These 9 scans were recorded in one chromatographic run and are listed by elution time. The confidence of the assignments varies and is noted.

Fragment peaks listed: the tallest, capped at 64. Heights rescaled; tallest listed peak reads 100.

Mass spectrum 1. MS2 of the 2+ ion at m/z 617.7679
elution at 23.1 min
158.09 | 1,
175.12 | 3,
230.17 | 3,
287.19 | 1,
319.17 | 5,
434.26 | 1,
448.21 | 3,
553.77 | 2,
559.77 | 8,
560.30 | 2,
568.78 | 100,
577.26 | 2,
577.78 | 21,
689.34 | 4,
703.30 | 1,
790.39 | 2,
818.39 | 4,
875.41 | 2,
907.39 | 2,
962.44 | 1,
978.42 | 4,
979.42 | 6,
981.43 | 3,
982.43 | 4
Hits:
* [TMT6plex]-GFGS[Phospho]EEGSR (confident)
Modified residues: a TMT 6/10/11-plex tag on the N-terminus and phosphorylation on S4
Marked peaks: 568.78 parent-H3PO4(2+); 319.17 y3; 818.39 b6-H3PO4; 689.34 b5-H3PO4; 230.17 cleaved tag; 448.21 y4; 175.12 y1; 875.41 b7-H3PO4; 560.30 b4-H3PO4; 577.26 y5; 158.09 y1-NH3; 287.19 b1; 962.44 b8-H3PO4; 703.30 y7-H3PO4; 434.26 b2

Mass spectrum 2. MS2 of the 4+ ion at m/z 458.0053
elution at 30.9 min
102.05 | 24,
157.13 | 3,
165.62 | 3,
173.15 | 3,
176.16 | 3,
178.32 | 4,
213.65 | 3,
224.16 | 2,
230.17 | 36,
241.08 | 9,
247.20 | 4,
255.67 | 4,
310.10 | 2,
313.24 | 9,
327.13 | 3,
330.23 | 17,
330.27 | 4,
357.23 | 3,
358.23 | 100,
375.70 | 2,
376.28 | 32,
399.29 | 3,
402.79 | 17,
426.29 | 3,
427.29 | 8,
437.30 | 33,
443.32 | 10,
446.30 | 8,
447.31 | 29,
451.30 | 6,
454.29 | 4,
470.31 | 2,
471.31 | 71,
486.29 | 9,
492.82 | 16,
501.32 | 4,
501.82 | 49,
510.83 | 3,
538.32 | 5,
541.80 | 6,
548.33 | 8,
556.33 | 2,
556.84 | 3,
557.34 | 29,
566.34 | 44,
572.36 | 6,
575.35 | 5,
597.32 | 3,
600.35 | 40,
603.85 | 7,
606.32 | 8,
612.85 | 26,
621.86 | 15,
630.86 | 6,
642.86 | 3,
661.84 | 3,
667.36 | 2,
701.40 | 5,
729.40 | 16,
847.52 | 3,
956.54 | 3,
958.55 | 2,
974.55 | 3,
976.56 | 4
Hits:
* [TMT6plex]-QLEEES[Phospho]K[TMT6plex]AK[TMT6plex] (confident)
Modified residues: a TMT 6/10/11-plex tag on the N-terminus, phosphorylation on S6, a TMT 6/10/11-plex tag on K7 and a TMT 6/10/11-plex tag on K9
Marked peaks: 358.23 b1; 471.31 b2; 501.82 y5-H3PO4(2+); 566.34 y6-H3PO4(2+); 600.35 b3; 230.17 cleaved tag; 437.30 y4-H3PO4(2+); 376.28 y1; 447.31 y2; 102.05 imm. E; 330.23 a1; 402.79 y3(2+); 729.40 b4; 443.32 a2; 486.29 y4(2+); 606.32 y6-H2O(2+); 572.36 a3; 630.86 y7-H3PO4(2+); 541.80 y5-H2O(2+); 701.40 a4; 454.29 b2-NH3; 642.86 b7-H3PO4(2+); 224.16 y2(2+)

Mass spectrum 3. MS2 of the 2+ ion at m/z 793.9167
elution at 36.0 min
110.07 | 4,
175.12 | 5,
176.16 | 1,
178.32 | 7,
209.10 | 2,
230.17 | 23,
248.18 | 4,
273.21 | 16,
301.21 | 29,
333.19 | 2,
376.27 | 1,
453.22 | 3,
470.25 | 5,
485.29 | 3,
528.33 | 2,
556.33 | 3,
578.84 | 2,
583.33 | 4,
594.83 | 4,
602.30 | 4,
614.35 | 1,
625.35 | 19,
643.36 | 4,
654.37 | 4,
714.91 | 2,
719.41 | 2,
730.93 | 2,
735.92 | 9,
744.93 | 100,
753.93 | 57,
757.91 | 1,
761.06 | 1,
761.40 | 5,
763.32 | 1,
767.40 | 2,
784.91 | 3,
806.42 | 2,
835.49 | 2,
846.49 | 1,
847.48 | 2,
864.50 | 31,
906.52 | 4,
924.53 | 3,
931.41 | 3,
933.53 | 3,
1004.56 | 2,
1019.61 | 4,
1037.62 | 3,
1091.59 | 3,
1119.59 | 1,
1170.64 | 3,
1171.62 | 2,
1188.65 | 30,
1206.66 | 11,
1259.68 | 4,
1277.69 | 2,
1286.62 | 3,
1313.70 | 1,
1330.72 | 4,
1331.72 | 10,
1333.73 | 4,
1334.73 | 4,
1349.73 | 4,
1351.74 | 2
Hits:
* [TMT6plex]-APSAS[Phospho]PLAIHASR (confident)
Modified residues: a TMT 6/10/11-plex tag on the N-terminus and phosphorylation on S5
Marked peaks: 744.93 parent-H3PO4(2+); 864.50 y8; 1188.65 y12-H3PO4; 301.21 b1; 230.17 cleaved tag; 625.35 b5-H3PO4; 273.21 a1; 175.12 y1; 470.25 y4; 1019.61 b9-H3PO4; 110.07 imm. H; 654.37 y6; 594.83 y12-H3PO4(2+); 583.33 y5; 906.52 b8-H3PO4; 1286.62 y12; 784.91 parent-H2O(2+); 933.53 y9-H3PO4; 1091.59 y11-H3PO4; 556.33 b4; 485.29 b3; 453.22 y4-NH3; 578.84 b10-H3PO4(2+); 528.33 a4; 333.19 y3; 1004.56 y10-H3PO4; 847.48 y8-NH3; 835.49 b7-H3PO4; 209.10 int HA; 846.49 y8-H2O; 614.35 b11-H3PO4(2+)

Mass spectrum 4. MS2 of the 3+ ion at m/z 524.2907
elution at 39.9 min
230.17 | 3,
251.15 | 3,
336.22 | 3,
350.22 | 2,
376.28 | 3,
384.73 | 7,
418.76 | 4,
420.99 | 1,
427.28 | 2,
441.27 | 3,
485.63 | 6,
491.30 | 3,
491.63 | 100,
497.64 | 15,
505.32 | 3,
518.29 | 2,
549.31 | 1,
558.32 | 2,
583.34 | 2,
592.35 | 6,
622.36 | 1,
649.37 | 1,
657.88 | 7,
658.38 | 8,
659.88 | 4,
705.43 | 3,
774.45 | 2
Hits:
* [TMT6plex]-DRVVS[Phospho]LSEK[TMT6plex] (confident)
Modified residues: a TMT 6/10/11-plex tag on the N-terminus, phosphorylation on S5 and a TMT 6/10/11-plex tag on K9
Marked peaks: 491.63 parent-H3PO4(3+); 384.73 b5-H3PO4(2+); 592.35 y3; 251.15 b2(2+); 376.28 y1; 230.17 cleaved tag; 505.32 y2; 441.27 b6-H3PO4(2+); 705.43 y4; 518.29 parent-H2O(3+); 774.45 y5-H3PO4; 583.34 b3-NH3; 350.22 b4(2+); 549.31 b8-H3PO4(2+)

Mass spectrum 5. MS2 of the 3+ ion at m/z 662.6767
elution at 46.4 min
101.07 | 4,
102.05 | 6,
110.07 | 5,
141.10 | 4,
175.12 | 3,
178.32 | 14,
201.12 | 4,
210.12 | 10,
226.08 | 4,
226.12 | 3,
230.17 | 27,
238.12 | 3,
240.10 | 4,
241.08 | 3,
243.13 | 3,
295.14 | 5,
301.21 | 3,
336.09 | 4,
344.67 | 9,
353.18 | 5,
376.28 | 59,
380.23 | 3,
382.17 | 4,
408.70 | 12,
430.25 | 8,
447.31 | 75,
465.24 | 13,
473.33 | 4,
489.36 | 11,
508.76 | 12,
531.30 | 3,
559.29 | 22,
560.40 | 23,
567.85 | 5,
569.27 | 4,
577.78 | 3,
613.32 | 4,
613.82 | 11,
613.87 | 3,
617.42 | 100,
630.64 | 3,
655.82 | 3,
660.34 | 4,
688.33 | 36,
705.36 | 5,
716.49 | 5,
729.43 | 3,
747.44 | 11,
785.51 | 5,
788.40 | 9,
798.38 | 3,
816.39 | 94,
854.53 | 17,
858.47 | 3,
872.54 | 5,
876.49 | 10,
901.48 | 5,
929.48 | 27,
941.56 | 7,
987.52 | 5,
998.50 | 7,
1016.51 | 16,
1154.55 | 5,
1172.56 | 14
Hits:
* [TMT6plex]-AEEEQLSSS[Phospho]VGLAK[TMT6plex] (fairly confident)
* [TMT6plex]-AEEEQLSS[Phospho]SVGLAK[TMT6plex] (doubtful)
The fragments leave the site open.
Modified residues: a TMT 6/10/11-plex tag on the N-terminus, phosphorylation on S9 and a TMT 6/10/11-plex tag on K14
Marked peaks for the leading candidate: 617.42 y4; 816.39 b5; 447.31 y2; 376.28 y1; 688.33 b4; 230.17 cleaved tag; 929.48 b6; 560.40 y3; 559.29 b3; 1016.51 b7; 1172.56 b9-H3PO4; 788.40 a5; 430.25 b2; 998.50 b7-H2O; 102.05 imm. E; 716.49 y5; 705.36 y11-H2O(2+); 785.51 y6-H3PO4; 901.48 a6; 872.54 y7-H3PO4; 101.07 imm. Q; 660.34 a4; 201.12 int LS; 301.21 b1; 531.30 a3; 798.38 b5-H2O

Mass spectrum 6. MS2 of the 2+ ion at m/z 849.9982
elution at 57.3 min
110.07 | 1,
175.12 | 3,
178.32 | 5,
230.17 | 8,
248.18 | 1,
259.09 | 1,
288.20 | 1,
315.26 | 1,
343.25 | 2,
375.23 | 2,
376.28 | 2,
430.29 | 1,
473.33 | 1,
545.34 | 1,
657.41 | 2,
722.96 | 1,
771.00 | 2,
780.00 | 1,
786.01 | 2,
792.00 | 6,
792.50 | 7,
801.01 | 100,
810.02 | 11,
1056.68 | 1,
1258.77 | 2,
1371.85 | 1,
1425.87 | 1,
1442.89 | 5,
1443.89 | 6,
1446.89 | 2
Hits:
* [TMT6plex]-LSSK[TMT6plex]LS[Phospho]AVSLR (tentative)
* [TMT6plex]-LSS[Phospho]K[TMT6plex]LSAVSLR (tentative)
The fragments leave the site open.
Marked peaks for the leading candidate: 801.01 parent-H3PO4(2+); 230.17 cleaved tag; 175.12 y1; 1258.77 y10-H3PO4; 375.23 y3; 343.25 b1; 657.41 b9-H3PO4(2+); 545.34 y5; 1056.68 b6-H3PO4; 315.26 a1; 288.20 y2; 430.29 b2

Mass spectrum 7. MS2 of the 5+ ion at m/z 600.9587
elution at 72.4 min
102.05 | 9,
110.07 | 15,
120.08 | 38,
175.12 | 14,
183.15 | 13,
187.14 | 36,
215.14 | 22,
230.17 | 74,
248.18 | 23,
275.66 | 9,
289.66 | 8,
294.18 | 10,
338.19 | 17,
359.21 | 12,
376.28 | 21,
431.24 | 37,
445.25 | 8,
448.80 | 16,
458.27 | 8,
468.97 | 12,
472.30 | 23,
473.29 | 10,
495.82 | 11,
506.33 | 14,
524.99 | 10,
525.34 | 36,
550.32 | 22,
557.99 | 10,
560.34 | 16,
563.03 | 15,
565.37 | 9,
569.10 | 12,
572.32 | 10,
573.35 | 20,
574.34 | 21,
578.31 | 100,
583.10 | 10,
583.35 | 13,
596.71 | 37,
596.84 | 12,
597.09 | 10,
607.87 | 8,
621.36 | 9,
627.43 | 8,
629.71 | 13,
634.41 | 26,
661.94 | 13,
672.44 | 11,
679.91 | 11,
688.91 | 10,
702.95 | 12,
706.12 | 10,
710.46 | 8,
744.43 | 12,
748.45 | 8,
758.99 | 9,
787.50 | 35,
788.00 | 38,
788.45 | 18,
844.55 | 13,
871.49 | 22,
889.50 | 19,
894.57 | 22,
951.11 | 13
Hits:
* [TMT6plex]-NSFPITIITLGPPS[Phospho]K[TMT6plex]PK[TMT6plex]GPIR (confident)
Modified residues: a TMT 6/10/11-plex tag on the N-terminus, phosphorylation on S14, a TMT 6/10/11-plex tag on K15 and a TMT 6/10/11-plex tag on K17
Marked peaks: 578.31 b3; 230.17 cleaved tag; 120.08 imm. F; 788.00 y11-H3PO4(2+) M+1; 431.24 b2; 787.50 y11-H3PO4(2+); 894.57 y13-H3PO4(2+); 871.49 b6-H2O; 550.32 a3; 889.50 b6; 788.45 b5; 448.80 y6(2+); 175.12 y1; 661.94 y8-H3PO4(2+); 951.11 y14-H3PO4(2+); 557.99 y11(3+); 758.99 y10-H3PO4(2+); 710.46 y9-H3PO4(2+); 627.43 y7(2+)

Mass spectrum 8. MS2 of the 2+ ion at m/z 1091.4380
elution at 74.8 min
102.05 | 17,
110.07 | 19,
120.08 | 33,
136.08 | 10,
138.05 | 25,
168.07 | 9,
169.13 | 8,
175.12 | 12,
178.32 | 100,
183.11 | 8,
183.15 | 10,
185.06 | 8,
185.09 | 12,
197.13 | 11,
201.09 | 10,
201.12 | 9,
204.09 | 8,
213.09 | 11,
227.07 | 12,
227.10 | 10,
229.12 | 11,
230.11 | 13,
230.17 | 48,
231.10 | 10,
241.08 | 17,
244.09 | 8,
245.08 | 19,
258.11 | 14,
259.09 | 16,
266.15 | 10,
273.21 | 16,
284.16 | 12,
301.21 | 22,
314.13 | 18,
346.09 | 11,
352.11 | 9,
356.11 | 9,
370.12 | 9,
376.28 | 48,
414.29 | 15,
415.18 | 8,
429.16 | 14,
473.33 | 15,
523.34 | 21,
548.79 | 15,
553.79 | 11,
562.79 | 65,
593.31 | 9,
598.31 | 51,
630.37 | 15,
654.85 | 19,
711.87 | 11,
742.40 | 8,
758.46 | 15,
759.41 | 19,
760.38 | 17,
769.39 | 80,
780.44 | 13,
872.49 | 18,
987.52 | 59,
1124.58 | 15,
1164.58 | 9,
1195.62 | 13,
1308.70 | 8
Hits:
* [TMT6plex]-AISEELDHALNDM[Oxidation]T[Phospho]S[Phospho]M (fairly confident)
* [TMT6plex]-AISEELDHALNDMT[Phospho]S[Phospho]M[Oxidation] (doubtful)
The fragments leave the site open.
Modified residues: a TMT 6/10/11-plex tag on the N-terminus, oxidation on M13, phosphorylation on T14 and phosphorylation on S15
Marked peaks for the leading candidate: 769.39 b12(2+); 562.79 b8(2+); 987.52 b7; 598.31 b9(2+); 230.17 cleaved tag; 301.21 b1; 110.07 imm. H; 654.85 b10(2+); 759.41 b5; 872.49 b6; 102.05 imm. E; 760.38 b12-H2O(2+); 241.08 int EE-H2O; 259.09 int EE; 273.21 a1; 414.29 b2; 630.37 b4; 1124.58 b8; 473.33 a3; 1195.62 b9; 553.79 b8-H2O(2+); 711.87 b11(2+); 229.12 int LD; 231.10 int EE-CO; 201.12 int IS; 183.11 int IS-H2O; 1308.70 b10

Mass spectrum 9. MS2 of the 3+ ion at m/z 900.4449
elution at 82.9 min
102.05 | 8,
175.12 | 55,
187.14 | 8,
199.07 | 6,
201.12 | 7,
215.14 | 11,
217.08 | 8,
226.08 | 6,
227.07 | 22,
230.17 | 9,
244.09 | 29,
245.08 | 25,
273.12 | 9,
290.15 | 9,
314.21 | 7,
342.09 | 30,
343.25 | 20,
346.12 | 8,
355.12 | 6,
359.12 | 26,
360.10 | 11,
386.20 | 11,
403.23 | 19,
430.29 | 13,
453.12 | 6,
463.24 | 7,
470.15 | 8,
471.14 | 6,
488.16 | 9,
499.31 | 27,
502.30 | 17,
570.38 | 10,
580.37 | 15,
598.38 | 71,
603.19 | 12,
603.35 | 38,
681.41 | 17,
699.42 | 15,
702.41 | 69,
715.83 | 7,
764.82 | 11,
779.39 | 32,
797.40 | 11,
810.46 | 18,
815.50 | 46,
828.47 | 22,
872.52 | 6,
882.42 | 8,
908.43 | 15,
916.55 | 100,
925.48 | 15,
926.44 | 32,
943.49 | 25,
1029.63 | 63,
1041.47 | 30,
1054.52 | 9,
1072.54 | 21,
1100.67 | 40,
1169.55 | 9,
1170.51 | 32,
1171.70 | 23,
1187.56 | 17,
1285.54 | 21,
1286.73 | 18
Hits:
* [TMT6plex]-LSS[Phospho]VTEDEDQDAALTIVTVLDR (fairly confident)
Modified residues: a TMT 6/10/11-plex tag on the N-terminus and phosphorylation on S3
Marked peaks: 916.55 y8; 598.38 b4-H3PO4; 702.41 y6; 1029.63 y9; 175.12 y1; 815.50 y7; 1100.67 y10; 603.35 y5; 1170.51 b8; 779.39 b5-H2O; 926.44 b6; 342.09 int DED-H2O; 1041.47 b7; 244.09 int DQ; 499.31 b3-H3PO4; 359.12 int DQD; 943.49 b7-H3PO4; 245.08 int ED; 1171.70 y11; 828.47 b6-H3PO4; 227.07 int ED-H2O; 1285.54 b9; 1072.54 b8-H3PO4; 343.25 b1; 403.23 y3; 1286.73 y12; 502.30 y4; 1187.56 b9-H3PO4; 908.43 b6-H2O; 699.42 b5-H3PO4; 430.29 b2; 386.20 y3-NH3; 215.14 int LT; 797.40 b5; 360.10 int DED; 230.17 cleaved tag; 290.15 y2; 488.16 int DEDQ; 273.12 y2-NH3; 187.14 int LT-CO; 102.05 imm. E; 217.08 int ED-CO; 346.12 int TED; 201.12 int VT; 314.21 int TIV

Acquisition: Biological source: Mus musculus. The sample: strain: C57BL/6J; material: quadriceps muscle; extract: TiO2 phosphopeptide enrichment (acetyl-lysine flow-through); sex: female; mixed groups: young, aged, aged + Corylin, pooled reference. Digestion was done with trypsin. Instrument | Orbitrap Fusion Lumos.